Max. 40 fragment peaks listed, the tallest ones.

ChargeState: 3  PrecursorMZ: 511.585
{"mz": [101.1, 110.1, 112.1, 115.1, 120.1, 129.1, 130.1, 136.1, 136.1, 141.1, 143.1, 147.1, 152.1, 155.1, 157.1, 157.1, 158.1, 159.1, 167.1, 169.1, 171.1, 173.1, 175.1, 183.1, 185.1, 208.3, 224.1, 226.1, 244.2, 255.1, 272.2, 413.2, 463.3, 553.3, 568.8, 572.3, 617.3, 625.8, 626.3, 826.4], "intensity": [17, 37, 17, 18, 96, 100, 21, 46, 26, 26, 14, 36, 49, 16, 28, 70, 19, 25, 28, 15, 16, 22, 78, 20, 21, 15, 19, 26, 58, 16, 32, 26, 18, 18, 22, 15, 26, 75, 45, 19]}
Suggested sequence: none found

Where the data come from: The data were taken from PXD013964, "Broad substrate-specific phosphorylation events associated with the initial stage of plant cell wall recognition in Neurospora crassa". The biological material was derived from Neurospora crassa. Sample details: strain: FGSC 2489; genotype: wild type; medium: Vogel's salts, pre-grown on 2% sucrose; treatment: glucomannodextrins; dose: 2 mM; time: 2 minute; extract: IMAC phosphopeptide enrichment. Instrument for these spectra: Q Exactive. The fragment scans are low resolution (about ±0.5 m/z).